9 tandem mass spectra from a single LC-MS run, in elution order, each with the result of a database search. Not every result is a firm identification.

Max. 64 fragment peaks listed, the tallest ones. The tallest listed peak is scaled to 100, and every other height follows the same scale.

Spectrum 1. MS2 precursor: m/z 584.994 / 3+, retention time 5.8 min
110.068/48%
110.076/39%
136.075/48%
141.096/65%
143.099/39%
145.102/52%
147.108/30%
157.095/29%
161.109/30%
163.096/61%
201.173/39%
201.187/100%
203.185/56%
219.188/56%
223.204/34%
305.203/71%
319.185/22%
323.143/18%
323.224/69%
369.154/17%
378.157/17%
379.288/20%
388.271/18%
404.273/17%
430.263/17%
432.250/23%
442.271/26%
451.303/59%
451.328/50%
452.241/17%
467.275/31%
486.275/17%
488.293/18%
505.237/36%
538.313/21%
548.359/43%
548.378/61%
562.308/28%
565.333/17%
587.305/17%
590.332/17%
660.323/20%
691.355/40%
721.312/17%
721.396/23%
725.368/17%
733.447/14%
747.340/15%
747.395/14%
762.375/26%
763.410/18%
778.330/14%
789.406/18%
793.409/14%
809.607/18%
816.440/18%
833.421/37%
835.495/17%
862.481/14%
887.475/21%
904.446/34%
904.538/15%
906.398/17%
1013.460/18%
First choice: unknown

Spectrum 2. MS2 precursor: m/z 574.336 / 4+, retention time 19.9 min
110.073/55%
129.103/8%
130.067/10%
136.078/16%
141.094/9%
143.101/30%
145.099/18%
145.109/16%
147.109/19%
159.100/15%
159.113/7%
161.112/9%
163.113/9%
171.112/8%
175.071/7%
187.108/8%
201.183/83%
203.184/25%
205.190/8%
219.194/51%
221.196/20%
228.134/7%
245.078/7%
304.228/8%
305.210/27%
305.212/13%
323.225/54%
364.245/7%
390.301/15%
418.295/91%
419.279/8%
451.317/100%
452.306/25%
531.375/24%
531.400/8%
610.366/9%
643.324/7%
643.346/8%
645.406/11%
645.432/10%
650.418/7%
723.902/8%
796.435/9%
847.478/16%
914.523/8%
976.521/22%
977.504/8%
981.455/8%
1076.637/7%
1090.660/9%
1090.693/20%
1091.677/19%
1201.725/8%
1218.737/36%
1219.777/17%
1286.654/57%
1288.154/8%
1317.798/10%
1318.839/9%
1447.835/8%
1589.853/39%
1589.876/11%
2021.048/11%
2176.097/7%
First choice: [iTRAQ8plex]-IINSDEVQSVVRPTK[iTRAQ8plex] isolated at M+1
Reliability: 95%
Elemental formula: C86[13C]14H173N27[15N]2O31; Share of listed intensity explained: 30%; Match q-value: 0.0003; Residues whose order the peaks leave open: S4-D5, S9-T14
Peak annotations: 305.21 (tag ion), 390.30 (a1+), 418.30 (b1+), 451.32 (y1+), 531.38 (b2+), 645.43 (b3+), 650.42 (y9-H2O++), 847.48 (b5+), 976.52 (b6+), 1090.69 (y7+), 1201.73 (y8-NH3+), 1218.74 (y8+), 1317.80 (y9+)

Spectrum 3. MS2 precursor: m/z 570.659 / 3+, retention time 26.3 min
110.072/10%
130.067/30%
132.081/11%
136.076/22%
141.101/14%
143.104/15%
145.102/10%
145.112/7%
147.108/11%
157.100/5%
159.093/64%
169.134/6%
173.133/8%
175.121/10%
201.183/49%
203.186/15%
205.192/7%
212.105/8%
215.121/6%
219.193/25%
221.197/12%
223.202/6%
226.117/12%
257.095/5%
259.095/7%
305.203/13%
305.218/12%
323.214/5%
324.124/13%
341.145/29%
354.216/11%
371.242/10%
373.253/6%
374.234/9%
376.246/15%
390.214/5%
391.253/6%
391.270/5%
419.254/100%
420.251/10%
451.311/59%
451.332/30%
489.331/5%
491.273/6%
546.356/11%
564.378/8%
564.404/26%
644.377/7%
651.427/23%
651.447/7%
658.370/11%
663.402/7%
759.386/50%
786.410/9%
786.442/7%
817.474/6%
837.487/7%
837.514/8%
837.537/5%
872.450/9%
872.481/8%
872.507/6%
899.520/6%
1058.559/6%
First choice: [iTRAQ8plex]-NPQDIWSLK[iTRAQ8plex] isolated at M+1
Reliability: 99%
Elemental formula: C64[13C]14H125N19[15N]2O21; Share of listed intensity explained: 41%; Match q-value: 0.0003; Residues whose order the peaks leave open: P2-Q3
Peak annotations: 159.09 (imm(W)), 341.15 (internal-PQD), 391.25 (a1+), 419.25 (b1+), 451.31 (y1+), 564.40 (y2+), 644.38 (b3+), 651.43 (y3+), 759.39 (b4+), 837.51 (y4+), 872.48 (b5+), 1058.56 (b6+)

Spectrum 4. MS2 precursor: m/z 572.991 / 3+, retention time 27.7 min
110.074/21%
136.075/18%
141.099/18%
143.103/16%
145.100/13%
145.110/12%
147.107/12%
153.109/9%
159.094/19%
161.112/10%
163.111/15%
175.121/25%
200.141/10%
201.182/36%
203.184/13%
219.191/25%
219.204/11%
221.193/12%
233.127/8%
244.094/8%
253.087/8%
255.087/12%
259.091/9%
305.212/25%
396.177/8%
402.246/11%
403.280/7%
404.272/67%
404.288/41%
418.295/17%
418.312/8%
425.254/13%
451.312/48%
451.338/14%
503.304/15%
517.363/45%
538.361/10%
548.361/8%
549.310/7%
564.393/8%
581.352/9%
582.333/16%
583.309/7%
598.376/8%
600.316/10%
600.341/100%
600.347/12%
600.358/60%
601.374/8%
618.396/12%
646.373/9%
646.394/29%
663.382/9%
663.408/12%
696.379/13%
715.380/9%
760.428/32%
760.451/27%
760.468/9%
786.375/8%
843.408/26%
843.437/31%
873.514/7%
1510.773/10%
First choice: [iTRAQ8plex]-VLENLGADPTNIR isolated at M+1
Reliability: 99%
Elemental formula: C67[13C]7H126N21[15N]O24; Share of listed intensity explained: 24%; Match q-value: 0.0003; Residues whose order the peaks leave open: E3-N4, G6-A7, N11-I12
Peak annotations: 175.12 (y1+), 244.09 (internal-GAD), 305.21 (tag ion), 402.25 (y3+), 404.29 (b1+), 503.30 (y4+), 517.36 (b2+), 582.33 (y5-H2O+), 583.31 (y5-NH3+), 600.32 (y11++), 600.35 (y5+), 715.38 (y6+), 760.45 (b4+), 843.44 (y8+)

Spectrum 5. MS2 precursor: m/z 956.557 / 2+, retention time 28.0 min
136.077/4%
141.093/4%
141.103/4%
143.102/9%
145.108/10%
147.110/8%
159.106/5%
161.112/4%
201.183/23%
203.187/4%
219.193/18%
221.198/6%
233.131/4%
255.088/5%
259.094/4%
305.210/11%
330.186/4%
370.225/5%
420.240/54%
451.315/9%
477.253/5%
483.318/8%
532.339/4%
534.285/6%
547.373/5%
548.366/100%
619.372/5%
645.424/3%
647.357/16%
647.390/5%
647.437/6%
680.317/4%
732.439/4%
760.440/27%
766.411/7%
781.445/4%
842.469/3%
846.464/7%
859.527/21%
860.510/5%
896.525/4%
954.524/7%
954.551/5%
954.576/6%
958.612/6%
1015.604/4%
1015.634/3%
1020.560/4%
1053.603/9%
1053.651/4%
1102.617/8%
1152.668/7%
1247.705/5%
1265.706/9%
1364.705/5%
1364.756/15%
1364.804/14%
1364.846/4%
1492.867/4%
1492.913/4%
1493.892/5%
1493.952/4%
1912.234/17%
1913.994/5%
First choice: [iTRAQ8plex]-N[Deamidated]GGLIVVGSYVPK[iTRAQ8plex]
Reliability: 99%
Elemental formula: C74[13C]14H146N20[15N]2O24; Share of listed intensity explained: 55%; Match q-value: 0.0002; Residues whose order the peaks leave open: none
Peak annotations: 136.08 (imm(Y)), 305.21 (tag ion), 420.24 (b1+), 451.32 (y1+), 477.25 (b2+), 534.29 (b3+), 548.37 (y2+), 619.37 (a4+), 647.36 (b4+), 647.44 (y3+), 760.44 (b5+), 859.53 (b6+), 954.55 (y6+), 1015.60 (b8+), 1053.60 (y7+), 1102.62 (b9+), 1152.67 (y8+), 1247.71 (b10-H2O+), 1265.71 (b10+), 1364.76 (b11+), 1492.91 (y12+)

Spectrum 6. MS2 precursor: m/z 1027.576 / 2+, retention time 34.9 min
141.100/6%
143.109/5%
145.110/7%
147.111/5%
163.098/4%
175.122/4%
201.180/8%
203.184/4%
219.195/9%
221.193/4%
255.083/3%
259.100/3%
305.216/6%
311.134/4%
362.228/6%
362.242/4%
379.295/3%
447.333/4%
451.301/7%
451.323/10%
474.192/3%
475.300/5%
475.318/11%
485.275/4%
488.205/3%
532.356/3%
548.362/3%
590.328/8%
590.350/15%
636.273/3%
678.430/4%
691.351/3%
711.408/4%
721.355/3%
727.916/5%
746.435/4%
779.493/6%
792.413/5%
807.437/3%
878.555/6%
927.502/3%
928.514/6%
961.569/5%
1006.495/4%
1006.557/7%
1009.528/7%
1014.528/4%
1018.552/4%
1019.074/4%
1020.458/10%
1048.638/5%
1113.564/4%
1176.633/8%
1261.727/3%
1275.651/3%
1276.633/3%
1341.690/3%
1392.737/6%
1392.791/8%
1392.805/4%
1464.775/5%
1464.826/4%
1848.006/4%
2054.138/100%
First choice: [iTRAQ8plex]-GIN[Deamidated]MAVDAVVTNLK[iTRAQ8plex]
Reliability: 99%
Elemental formula: C76[13C]14H156N22[15N]2O27S; Share of listed intensity explained: 17%; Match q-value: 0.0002; Residues whose order the peaks leave open: M4-A5, V6-V9, T11-L13
Peak annotations: 362.23 (b1+), 451.32 (y1+), 475.32 (b2+), 590.35 (b3+), 779.49 (y4+), 792.41 (b5+), 878.56 (y5+), 1019.07 (p-NH3++), 1176.63 (b9+), 1464.83 (y11+)

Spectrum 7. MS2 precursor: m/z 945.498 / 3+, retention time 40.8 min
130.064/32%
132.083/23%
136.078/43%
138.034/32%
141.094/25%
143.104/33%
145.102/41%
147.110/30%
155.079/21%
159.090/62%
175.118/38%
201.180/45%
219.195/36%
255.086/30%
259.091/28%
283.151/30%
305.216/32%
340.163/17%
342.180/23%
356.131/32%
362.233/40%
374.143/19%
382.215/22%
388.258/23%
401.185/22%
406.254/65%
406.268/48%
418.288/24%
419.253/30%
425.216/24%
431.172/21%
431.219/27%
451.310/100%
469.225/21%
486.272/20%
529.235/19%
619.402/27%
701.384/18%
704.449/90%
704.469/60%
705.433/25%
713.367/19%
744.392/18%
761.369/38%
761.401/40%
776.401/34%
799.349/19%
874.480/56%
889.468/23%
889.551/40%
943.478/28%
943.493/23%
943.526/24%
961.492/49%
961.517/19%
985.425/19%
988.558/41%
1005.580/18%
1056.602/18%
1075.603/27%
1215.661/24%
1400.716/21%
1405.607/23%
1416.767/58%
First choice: [iTRAQ8plex]-TPEELSIWTGPPFAN[Deamidated]GQPGVK[iTRAQ8plex]
Reliability: 90%
Elemental formula: C116[13C]14H200N30[15N]2O38; Share of listed intensity explained: 31%; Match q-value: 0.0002; Residues whose order the peaks leave open: P2-E4, I7-G10, P11-F13, A14-N15, G16-Q17, P18-V20
Peak annotations: 159.09 (imm(W)), 340.16 (internal-GQPG), 342.18 (internal-PPF), 406.25 (b1+), 451.31 (y1+), 469.23 (internal-PEEL), 704.47 (y4+), 761.40 (b4+), 874.48 (b5+), 889.55 (y6+), 943.49 (b6-H2O+), 961.52 (b6+), 1056.60 (b7-H2O+), 1075.60 (y8+), 1400.72 (b10-H2O+), 1416.77 (y11+)

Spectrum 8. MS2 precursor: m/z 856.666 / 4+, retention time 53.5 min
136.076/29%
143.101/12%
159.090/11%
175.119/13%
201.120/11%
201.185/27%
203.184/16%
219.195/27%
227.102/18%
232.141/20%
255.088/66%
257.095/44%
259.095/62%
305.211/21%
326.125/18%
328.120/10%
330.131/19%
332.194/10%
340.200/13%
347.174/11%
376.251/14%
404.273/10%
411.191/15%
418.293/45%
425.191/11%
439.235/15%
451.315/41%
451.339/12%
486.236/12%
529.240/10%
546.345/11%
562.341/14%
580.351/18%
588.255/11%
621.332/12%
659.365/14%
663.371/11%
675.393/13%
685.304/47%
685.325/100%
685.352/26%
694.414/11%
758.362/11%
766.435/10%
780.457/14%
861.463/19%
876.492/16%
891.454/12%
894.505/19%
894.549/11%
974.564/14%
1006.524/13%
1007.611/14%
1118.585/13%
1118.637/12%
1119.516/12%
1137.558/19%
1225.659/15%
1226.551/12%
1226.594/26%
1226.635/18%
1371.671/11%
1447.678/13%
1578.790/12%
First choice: [iTRAQ8plex]-ISSNN[Deamidated]SNNVGDGLAFFIAAPETTIPPGSN[Deamidated]GR
Reliability: 15%
Runners-up: [iTRAQ8plex]-ISSNNSNN[Deamidated]VGDGLAFFIAAPETTIPPGSN[Deamidated]GR, probability 15%; [iTRAQ8plex]-ISSN[Deamidated]NSNNVGDGLAFFIAAPETTIPPGSN[Deamidated]GR, probability 15%; [iTRAQ8plex]-ISSNNSN[Deamidated]NVGDGLAFFIAAPETTIPPGSN[Deamidated]GR, probability 15%; something else, probability 40%
The doubt is over which residue is modified.
Peak annotations, taking the likeliest candidate: 175.12 (y1+), 232.14 (y2+), 305.21 (tag ion), 347.17 (y3+), 418.29 (b1+), 685.33 (y7+), 1119.52 (b8-NH3+), 1226.59 (y12+), 1447.68 (b12-NH3+)

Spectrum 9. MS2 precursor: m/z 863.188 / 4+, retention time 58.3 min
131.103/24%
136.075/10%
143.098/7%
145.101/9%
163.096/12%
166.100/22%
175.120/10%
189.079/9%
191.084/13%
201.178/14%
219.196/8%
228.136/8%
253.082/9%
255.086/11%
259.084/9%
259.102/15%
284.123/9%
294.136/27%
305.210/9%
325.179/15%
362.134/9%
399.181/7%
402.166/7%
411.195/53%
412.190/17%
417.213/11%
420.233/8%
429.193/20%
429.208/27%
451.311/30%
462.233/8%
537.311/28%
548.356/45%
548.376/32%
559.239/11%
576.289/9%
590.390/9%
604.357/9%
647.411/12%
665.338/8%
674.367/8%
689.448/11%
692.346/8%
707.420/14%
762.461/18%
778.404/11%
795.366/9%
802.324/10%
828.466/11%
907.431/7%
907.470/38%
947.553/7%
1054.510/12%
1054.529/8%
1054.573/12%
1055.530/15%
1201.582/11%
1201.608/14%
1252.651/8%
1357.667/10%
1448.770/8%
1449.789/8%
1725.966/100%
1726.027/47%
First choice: [iTRAQ8plex]-DSGTLEFFVGALSEELPADQFQDVPK[iTRAQ8plex] isolated at M+2
Reliability: 80%
Runners-up: something else, probability 20%
Peak annotations: 305.21 (tag ion), 420.23 (b1+), 451.31 (y1+), 548.38 (y2+), 665.34 (b4+), 762.46 (y4+), 907.47 (b6+), 1054.53 (b7+), 1055.53 (b7+ isotope), 1201.61 (b8+), 1448.77 (y10+)

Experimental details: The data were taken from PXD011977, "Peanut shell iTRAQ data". The biological source of the sample is Arachis hypogaea. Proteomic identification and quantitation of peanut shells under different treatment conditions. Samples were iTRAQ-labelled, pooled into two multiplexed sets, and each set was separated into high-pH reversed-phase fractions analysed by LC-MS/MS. Sample details: run type: fraction series; material: shell; extract: high-pH reversed-phase peptide fraction; itraq channels: mixed treatment conditions. Enzyme: trypsin. Data acquired on TripleTOF 5600.